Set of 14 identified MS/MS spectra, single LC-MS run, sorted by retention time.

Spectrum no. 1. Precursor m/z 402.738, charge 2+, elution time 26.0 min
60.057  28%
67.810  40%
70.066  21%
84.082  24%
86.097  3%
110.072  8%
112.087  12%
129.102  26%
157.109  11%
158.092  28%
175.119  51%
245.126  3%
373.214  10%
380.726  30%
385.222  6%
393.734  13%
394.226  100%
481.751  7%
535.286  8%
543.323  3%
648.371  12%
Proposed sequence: RITATSR
Estimated confidence: 0.98
Interpreted peaks: 86.097 -> immonium L/I, 112.087 -> immonium R-NH3, 157.109 -> y1-H2O, 158.092 -> y1-NH3, 175.119 -> y1, 245.126 -> y2-NH3, 393.734 -> prec-H2O 2+, 394.226 -> prec-NH3 2+, 535.286 -> y5, 543.323 -> b5, 648.371 -> y6

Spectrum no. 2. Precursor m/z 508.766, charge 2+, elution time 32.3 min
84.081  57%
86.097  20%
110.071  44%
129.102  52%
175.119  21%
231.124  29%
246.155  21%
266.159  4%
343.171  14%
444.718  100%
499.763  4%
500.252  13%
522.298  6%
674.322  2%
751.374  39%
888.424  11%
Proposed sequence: KHNDFVTR
Estimated confidence: 0.99
Interpreted peaks: 84.081 -> immonium K-NH3, 110.071 -> immonium H, 175.119 -> y1, 266.159 -> b2, 444.718 -> y7 2+, 499.763 -> prec-H2O 2+, 500.252 -> prec-NH3 2+, 522.298 -> y4, 751.374 -> y6, 888.424 -> y7

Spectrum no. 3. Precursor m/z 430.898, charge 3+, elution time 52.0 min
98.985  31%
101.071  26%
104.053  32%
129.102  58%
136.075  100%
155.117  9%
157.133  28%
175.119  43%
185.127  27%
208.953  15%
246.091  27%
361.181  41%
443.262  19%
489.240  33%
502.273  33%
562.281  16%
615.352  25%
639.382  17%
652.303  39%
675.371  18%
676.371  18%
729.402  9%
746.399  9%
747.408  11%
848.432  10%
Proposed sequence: GASKVPVYQGER
Estimated confidence: 0.90
Interpreted peaks: 101.071 -> a2, 136.075 -> immonium Y, 175.119 -> y1, 361.181 -> y3, 443.262 -> b5, 489.240 -> y4, 639.382 -> b7, 652.303 -> y5, 848.432 -> y7

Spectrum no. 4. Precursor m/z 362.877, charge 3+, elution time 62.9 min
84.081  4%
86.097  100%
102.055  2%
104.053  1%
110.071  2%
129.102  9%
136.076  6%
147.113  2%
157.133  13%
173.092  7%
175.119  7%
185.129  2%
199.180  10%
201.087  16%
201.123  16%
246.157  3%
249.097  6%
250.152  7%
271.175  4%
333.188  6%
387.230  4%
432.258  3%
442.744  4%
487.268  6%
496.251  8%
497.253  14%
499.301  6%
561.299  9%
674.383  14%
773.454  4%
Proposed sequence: LAEVLEERK
Estimated confidence: 0.99
Interpreted peaks: 84.081 -> immonium K-NH3, 86.097 -> immonium L/I, 102.055 -> immonium E, 129.102 -> y1-H2O, 147.113 -> y1, 157.133 -> a2, 173.092 -> AE-CO internal, 185.129 -> b2, 201.087 -> AE internal, 387.230 -> y6 2+, 432.258 -> y3, 442.744 -> y7-H2O 2+, 487.268 -> y8 2+, 561.299 -> y4, 674.383 -> y5, 773.454 -> y6

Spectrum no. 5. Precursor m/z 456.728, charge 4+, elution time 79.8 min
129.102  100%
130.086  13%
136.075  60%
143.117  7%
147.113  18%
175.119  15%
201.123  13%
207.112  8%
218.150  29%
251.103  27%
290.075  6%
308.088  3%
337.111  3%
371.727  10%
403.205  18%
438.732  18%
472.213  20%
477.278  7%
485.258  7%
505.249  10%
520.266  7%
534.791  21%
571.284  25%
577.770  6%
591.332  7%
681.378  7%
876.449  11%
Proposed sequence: NKDNVVDYGPNFKDAK
Estimated confidence: 0.90
Interpreted peaks: 129.102 -> y1-H2O, 130.086 -> y1-NH3, 136.075 -> immonium Y, 147.113 -> y1, 201.123 -> y2-NH3, 218.150 -> y2, 438.732 -> y8 2+, 472.213 -> b4, 520.266 -> y9 2+, 571.284 -> b5, 577.770 -> y10 2+, 876.449 -> y8

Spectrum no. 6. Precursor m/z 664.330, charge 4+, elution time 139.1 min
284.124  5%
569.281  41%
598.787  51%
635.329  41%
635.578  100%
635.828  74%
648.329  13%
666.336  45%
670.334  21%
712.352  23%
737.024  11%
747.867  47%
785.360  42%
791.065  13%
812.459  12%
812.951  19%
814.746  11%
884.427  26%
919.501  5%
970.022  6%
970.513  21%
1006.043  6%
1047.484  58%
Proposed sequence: HNMLGIKTEGDVQAIYVDTPGMHK
Estimated confidence: 0.90
Interpreted peaks: 569.281 -> y5, 598.787 -> b11 2+, 648.329 -> b12 2+, 666.336 -> b6, 670.334 -> y6, 712.352 -> b13 2+, 747.867 -> b14 2+, 785.360 -> y7, 884.427 -> y8, 1047.484 -> y9

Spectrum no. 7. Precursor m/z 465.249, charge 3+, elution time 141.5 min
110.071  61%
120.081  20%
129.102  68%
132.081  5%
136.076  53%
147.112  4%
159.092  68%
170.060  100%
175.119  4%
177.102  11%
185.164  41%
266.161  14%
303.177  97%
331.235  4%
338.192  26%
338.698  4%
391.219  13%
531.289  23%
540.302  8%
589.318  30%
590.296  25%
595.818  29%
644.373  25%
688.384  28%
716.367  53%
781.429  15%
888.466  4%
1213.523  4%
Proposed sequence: WQGGALHLLDQR
Estimated confidence: 0.99
Interpreted peaks: 110.071 -> immonium H, 159.092 -> immonium W, 175.119 -> y1, 303.177 -> y2, 391.219 -> y6 2+, 531.289 -> y4, 540.302 -> y10 2+, 595.818 -> y11-NH3 2+, 644.373 -> y5, 781.429 -> y6
Looks chimeric with: GFKQEIVEELAK, 3+, precursor 464.26. Ions: 147.112 -> y1, 331.235 -> y3, 589.318 -> y5, 590.296 -> b5, 688.384 -> y6

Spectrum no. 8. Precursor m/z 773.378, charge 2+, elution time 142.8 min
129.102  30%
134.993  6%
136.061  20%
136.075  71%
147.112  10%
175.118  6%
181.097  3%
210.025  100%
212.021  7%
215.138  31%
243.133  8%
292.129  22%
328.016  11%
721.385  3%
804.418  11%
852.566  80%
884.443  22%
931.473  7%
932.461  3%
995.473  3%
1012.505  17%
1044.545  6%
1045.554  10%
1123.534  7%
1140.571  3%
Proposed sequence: ELYQQYNAEFIK
Estimated confidence: 0.90
Interpreted peaks: 129.102 -> y1-H2O, 136.075 -> immonium Y, 147.112 -> y1, 215.138 -> a2, 243.133 -> b2, 721.385 -> y6, 884.443 -> y7, 995.473 -> y8-NH3, 1012.505 -> y8, 1123.534 -> y9-NH3, 1140.571 -> y9

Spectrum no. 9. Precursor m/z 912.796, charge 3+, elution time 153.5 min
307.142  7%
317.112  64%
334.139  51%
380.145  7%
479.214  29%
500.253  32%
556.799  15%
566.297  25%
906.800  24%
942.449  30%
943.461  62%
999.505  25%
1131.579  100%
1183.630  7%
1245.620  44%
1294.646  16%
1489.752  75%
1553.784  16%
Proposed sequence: TNRMPLGSAALAGTTYPIDRELTC(cam)K
Estimated confidence: 0.90
Interpreted peaks: 307.142 -> y2, 500.253 -> b10 2+, 556.799 -> b11 2+, 566.297 -> y9 2+, 906.800 -> prec-H2O 3+, 999.505 -> b10, 1131.579 -> y9, 1183.630 -> b12, 1294.646 -> y10, 1553.784 -> y13

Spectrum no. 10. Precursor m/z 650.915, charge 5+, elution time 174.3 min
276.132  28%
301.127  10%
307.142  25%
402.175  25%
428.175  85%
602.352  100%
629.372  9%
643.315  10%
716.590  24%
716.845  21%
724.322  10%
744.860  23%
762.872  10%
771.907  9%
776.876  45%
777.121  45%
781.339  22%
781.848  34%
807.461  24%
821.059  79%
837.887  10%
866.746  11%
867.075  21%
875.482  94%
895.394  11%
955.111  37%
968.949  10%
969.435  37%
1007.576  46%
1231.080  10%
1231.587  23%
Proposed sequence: FGAITYHPVAEKFDINFDESYIRTEC(cam)K
Estimated confidence: 0.90
Interpreted peaks: 276.132 -> b3, 307.142 -> y2, 402.175 -> TYH internal, 724.322 -> y11 2+, 781.339 -> y12 2+, 781.848 -> y12 2+ isotope, 821.059 -> y20 3+, 837.887 -> y13 2+, 866.746 -> y21 3+, 867.075 -> y21 3+ isotope, 895.394 -> y14 2+, 968.949 -> y15 2+, 1231.080 -> y20 2+, 1231.587 -> y20 2+ isotope

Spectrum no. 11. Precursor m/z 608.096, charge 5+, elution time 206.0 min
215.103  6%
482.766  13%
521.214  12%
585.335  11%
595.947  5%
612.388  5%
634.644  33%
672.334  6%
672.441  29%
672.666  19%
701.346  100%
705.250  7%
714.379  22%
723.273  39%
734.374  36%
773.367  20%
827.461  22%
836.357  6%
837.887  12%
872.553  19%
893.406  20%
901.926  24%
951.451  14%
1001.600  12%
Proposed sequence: TC(cam)GFGAELVSLVQEHC(cam)FHHLEAPIER
Estimated confidence: 0.90
Interpreted peaks: 482.766 -> y8 2+, 585.335 -> y5, 634.644 -> y15 3+, 672.334 -> y16 3+, 701.346 -> y17 3+, 714.379 -> y6, 723.273 -> b7, 734.374 -> y18 3+, 773.367 -> y12 2+, 827.461 -> y7, 836.357 -> b8, 837.887 -> y13 2+, 893.406 -> y14-NH3 2+, 901.926 -> y14 2+, 951.451 -> y15 2+

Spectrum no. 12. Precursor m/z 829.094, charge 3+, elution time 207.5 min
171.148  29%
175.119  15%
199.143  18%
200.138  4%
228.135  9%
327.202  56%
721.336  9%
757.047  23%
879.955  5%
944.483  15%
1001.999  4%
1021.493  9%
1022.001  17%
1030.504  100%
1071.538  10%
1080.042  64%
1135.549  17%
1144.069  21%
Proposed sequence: VVQVGDEVEVMVLDIDEERRR
Estimated confidence: 0.90
Interpreted peaks: 171.148 -> a2, 175.119 -> y1, 199.143 -> b2, 200.138 -> VQ-CO internal, 228.135 -> VQ internal, 327.202 -> b3, 879.955 -> y14 2+, 944.483 -> y15 2+, 1001.999 -> y16 2+, 1021.493 -> y17-H2O 2+, 1022.001 -> y17-NH3 2+, 1030.504 -> y17 2+, 1080.042 -> y18 2+, 1135.549 -> y19-NH3 2+, 1144.069 -> y19 2+

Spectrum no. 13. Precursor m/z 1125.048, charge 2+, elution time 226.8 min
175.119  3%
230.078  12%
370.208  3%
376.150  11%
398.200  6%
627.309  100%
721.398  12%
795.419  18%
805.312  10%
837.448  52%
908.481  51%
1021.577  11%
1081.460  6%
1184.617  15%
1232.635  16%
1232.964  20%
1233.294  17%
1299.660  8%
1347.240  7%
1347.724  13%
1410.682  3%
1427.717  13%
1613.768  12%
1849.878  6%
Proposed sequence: LFPDYWQDYIAPIPPEER
Estimated confidence: 0.99
Interpreted peaks: 175.119 -> y1, 376.150 -> PDY internal, 627.309 -> y5, 805.312 -> PDYWQD internal, 837.448 -> y7, 908.481 -> y8, 1021.577 -> y9, 1184.617 -> y10, 1299.660 -> y11, 1410.682 -> y12-NH3, 1427.717 -> y12

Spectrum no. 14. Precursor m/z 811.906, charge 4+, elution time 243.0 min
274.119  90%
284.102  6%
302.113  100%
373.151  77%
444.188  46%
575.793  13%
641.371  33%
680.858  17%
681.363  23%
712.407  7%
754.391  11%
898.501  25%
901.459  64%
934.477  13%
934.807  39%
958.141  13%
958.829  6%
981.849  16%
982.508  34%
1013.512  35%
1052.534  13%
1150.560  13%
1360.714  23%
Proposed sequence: DWAAVGNALDQHQLAFFPLHDWAPQLQR
Estimated confidence: 0.90
Interpreted peaks: 274.119 -> a2, 284.102 -> b2-H2O, 302.113 -> b2, 373.151 -> b3, 444.188 -> b4, 575.793 -> y9 2+, 641.371 -> y5, 680.858 -> y11 2+, 681.363 -> y11 2+ isotope, 712.407 -> y6, 754.391 -> y12 2+, 898.501 -> y7, 901.459 -> y23 3+, 934.477 -> y24 3+, 934.807 -> y24 3+ isotope, 958.141 -> y25 3+, 981.849 -> y26 3+, 1013.512 -> y8, 1052.534 -> y17 2+, 1150.560 -> y9, 1360.714 -> y11

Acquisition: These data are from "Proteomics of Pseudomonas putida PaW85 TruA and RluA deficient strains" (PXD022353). The sample was obtained from Pseudomonas putida KT2440. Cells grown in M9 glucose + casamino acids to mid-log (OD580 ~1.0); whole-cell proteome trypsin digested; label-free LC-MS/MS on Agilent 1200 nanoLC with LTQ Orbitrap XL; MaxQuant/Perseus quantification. Recorded for this sample: strain: PaW85 (KT2440 isogenic); material: whole cells; genotype: truA deletion; medium: M9 glucose + casamino acids; time: mid-log phase. Protein digestion was performed with trypsin. Measured on LTQ Orbitrap XL.